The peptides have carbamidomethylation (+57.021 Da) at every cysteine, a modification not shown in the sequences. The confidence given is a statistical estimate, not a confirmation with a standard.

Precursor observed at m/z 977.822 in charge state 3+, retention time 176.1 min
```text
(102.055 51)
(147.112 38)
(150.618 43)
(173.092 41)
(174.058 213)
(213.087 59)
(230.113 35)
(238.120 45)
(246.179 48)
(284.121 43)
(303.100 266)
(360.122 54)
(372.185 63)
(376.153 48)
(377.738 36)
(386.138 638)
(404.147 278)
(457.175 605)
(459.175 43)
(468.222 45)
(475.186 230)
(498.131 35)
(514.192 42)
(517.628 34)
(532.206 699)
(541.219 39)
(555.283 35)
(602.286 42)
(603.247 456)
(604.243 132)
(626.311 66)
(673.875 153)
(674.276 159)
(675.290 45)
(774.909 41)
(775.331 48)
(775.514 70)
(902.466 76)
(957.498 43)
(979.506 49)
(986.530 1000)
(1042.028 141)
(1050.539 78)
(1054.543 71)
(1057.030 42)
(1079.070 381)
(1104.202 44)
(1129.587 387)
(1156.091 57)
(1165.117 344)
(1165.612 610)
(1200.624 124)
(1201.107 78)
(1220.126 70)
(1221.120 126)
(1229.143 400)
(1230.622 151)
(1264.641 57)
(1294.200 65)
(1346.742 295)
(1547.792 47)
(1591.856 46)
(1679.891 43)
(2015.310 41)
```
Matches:
#1 [Acetyl]-METAGAATGQPASGLEAPGSTNDRLFLVK, probability 99%
Modifications: acetylation on the N-terminus | Theoretical neutral mass: 2930.4444 Da | Bond coverage: 15 of 28 | Protein's organism: Homo sapiens | Residues the ladder does not order: P11-A12, S13-A17, P18-D23, R24-L27
Fragment annotation:
102.055: E immonium
147.112: y1
173.092: int(TA)
174.058: b1
230.113: int(TAG)
246.179: y2
303.100: b2
376.153: a3
386.138: b3-H2O
404.147: b3
457.175: b4-H2O
475.186: b4
514.192: b5-H2O
532.206: b5
603.247: b6
673.875: y12 2+
674.276: b7
775.331: b8
775.514: y6
902.466: y17 2+
986.530: y19 2+
1042.028: y20-NH3 2+
1050.539: y20 2+
1079.070: y21 2+
1129.587: y22 2+
1156.091: y23-H2O 2+
1165.117: y23 2+
1165.612: y23 2+ isotope
1200.624: y24 2+
1220.126: y25-H2O 2+
1229.143: y25 2+
1264.641: y26 2+
1346.742: y12

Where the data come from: Sample organism: Homo sapiens. Experimental condition: material: colorectal tissue, microdissected cells (FFPE); clinical group: adenoma. Enzymatic digestion was performed using trypsin. Fragment ions were generated by HCD.